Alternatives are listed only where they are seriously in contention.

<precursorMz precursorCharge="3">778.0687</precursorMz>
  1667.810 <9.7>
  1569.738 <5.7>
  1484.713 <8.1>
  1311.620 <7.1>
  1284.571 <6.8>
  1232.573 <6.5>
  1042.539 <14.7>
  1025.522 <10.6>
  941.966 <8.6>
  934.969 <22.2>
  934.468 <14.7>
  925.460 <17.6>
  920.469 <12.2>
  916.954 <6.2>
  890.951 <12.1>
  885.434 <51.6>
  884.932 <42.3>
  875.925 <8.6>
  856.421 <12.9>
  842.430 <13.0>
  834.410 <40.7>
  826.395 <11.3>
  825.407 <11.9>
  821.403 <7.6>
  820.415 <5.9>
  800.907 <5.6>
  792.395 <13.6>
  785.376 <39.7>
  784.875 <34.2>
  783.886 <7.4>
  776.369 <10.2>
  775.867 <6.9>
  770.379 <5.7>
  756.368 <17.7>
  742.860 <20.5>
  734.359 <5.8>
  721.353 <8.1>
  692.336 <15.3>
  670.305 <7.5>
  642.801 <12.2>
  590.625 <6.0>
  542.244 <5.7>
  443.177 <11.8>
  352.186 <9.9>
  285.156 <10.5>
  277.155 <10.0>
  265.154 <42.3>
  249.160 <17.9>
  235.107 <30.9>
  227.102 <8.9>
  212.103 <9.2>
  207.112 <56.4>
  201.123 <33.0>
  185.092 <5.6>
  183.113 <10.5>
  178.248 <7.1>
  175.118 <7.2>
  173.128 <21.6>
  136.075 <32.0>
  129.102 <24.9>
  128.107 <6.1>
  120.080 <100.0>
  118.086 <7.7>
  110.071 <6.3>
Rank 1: VTPEKKEETPSEEVQGVISFV (prob. 99%)
Error: -0.1 ppm | From protein: Cell division protein FtsZ (ftsZ, A0A1P8JI24) | Protein's organism: Prevotella intermedia | Measured neutral mass: 2331.184 Da | Residues whose order the peaks leave open: V1-T2, P3-T9, P10-E13
Assignments:
  1667.810 <9.7> "unassigned"
  1569.738 <5.7> "unassigned"
  1484.713 <8.1> "b13"
  1311.620 <7.1> "unassigned"
  1284.571 <6.8> "unassigned"
  1232.573 <6.5> "unassigned"
  1042.539 <14.7> "b9"
  1025.522 <10.6> "b9-NH3"
  941.966 <8.6> "unassigned"
  934.969 <22.2> "b17 2+ isotope"
  934.468 <14.7> "b17 2+"
  925.460 <17.6> "b17-H2O 2+"
  920.469 <12.2> "unassigned"
  916.954 <6.2> "unassigned"
  890.951 <12.1> "unassigned"
  885.434 <51.6> "b16 2+ isotope"
  884.932 <42.3> "b16 2+"
  875.925 <8.6> "b16-H2O 2+"
  856.421 <12.9> "b15 2+"
  842.430 <13.0> "unassigned"
  834.410 <40.7> "unassigned"
  826.395 <11.3> "unassigned"
  825.407 <11.9> "unassigned"
  821.403 <7.6> "unassigned"
  820.415 <5.9> "unassigned"
  800.907 <5.6> "unassigned"
  792.395 <13.6> "b14 2+"
  785.376 <39.7> "unassigned"
  784.875 <34.2> "unassigned"
  783.886 <7.4> "b14-NH3 2+"
  776.369 <10.2> "unassigned"
  775.867 <6.9> "unassigned"
  770.379 <5.7> "unassigned"
  756.368 <17.7> "unassigned"
  742.860 <20.5> "b13 2+"
  734.359 <5.8> "unassigned"
  721.353 <8.1> "unassigned"
  692.336 <15.3> "unassigned"
  670.305 <7.5> "PSEEVQ internal"
  642.801 <12.2> "unassigned"
  590.625 <6.0> "unassigned"
  542.244 <5.7> "PSEEV internal"
  443.177 <11.8> "PSEE internal"
  352.186 <9.9> "y3"
  285.156 <10.5> "VQG internal"
  277.155 <10.0> "unassigned"
  265.154 <42.3> "y2"
  249.160 <17.9> "unassigned"
  235.107 <30.9> "unassigned"
  227.102 <8.9> "unassigned"
  212.103 <9.2> "unassigned"
  207.112 <56.4> "unassigned"
  201.123 <33.0> "b2"
  185.092 <5.6> "unassigned"
  183.113 <10.5> "b2-H2O"
  178.248 <7.1> "unassigned"
  175.118 <7.2> "unassigned"
  173.128 <21.6> "a2"
  136.075 <32.0> "unassigned"
  129.102 <24.9> "unassigned"
  128.107 <6.1> "unassigned"
  120.080 <100.0> "imm F"
  118.086 <7.7> "y1"
  110.071 <6.3> "unassigned"

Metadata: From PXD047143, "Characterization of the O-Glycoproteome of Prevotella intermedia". organism=Prevotella intermedia ATCC 25611 = DSM 20706. Recorded for this sample: strain: ATCC 25611. The digesting enzyme was trypsin. Recorded on Orbitrap Fusion Lumos.